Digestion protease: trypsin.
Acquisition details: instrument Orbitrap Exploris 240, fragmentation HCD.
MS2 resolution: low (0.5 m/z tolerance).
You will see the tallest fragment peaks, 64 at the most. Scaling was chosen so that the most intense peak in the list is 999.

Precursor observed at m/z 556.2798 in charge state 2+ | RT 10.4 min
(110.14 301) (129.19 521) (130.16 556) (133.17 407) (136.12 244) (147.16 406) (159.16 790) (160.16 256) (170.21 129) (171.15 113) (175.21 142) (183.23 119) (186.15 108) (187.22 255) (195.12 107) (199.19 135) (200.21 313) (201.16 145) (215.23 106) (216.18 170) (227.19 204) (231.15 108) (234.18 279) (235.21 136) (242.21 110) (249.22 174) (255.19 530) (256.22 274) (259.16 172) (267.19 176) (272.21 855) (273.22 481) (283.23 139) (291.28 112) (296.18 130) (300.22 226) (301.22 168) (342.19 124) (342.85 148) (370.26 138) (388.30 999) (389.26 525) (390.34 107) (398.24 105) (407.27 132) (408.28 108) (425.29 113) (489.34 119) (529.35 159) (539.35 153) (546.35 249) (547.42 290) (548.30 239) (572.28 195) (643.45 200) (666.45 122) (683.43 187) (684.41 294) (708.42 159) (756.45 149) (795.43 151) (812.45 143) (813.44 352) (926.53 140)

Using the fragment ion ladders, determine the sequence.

A precursor at m/z 556.2798 with charge 2+ means a neutral mass of 1110.545 Da.

In the y series, reading runs from the C-terminus and begins at water plus a proton (19.018):
y1 147.16: +128.14 = K/Q
y2 234.18: +87.02 = S
y3 291.28: +57.10 = G
y4 388.30: +97.02 = P
y5 489.34: +101.04 = T
y6 546.35: +57.01 = G
y7 683.43: +137.08 = H
y8 812.45: +129.02 = E
Remainder from the last y ion to MH+: 299.10 = a gap consistent with L/I + W

That gives [gap 299.10]EHGTPGS(K/Q); these steps do not settle the rest.

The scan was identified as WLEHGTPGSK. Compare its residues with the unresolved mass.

Gap 299.10 -> WL (299.163)
The peptide's calculated mass is 1110.546 Da.

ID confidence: 99%
Peak assignments:
ion	m/z
immonium H	110.14
y1-H2O	129.19
y1-NH3	130.16
y1	147.16
y2-H2O	216.18
y2	234.18
a2	272.21
y3	291.28
b2	300.22
y7^2	342.19
y4-H2O	370.26
y4	388.30
y5	489.34
y6-NH3	529.35
y6	546.35
prec-H2O^2	547.42
y7	683.43
y8-NH3	795.43
y8	812.45